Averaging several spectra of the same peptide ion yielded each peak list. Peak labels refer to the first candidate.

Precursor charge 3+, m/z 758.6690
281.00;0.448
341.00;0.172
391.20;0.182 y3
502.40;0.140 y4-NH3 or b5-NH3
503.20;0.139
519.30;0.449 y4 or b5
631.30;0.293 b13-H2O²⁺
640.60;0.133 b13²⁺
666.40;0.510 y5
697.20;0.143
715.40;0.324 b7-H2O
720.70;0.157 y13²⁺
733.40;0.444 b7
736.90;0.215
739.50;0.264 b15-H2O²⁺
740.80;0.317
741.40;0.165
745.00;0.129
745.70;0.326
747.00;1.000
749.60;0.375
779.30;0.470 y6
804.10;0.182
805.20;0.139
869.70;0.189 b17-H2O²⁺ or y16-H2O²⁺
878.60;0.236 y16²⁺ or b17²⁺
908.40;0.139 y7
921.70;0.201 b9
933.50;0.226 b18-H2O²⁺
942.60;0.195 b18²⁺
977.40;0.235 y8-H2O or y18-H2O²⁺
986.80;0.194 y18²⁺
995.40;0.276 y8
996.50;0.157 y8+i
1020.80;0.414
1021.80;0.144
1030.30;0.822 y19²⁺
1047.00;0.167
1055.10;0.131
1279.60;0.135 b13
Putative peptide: SQSSETITSGETASELM[Oxidation]QDEK
Conf.: 99%
Formula: C89H148N24O43S | Bond coverage: 10 of 20 | Source protein: Ribosomal RNA small subunit methyltransferase mra1 (mra1, Q10107) | Position in protein: 28-48 | Taxon: Schizosaccharomyces pombe

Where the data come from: The sample comes from Schizosaccharomyces pombe. Fragmentation: CID. Expect fragment mass errors of up to 0.5 m/z.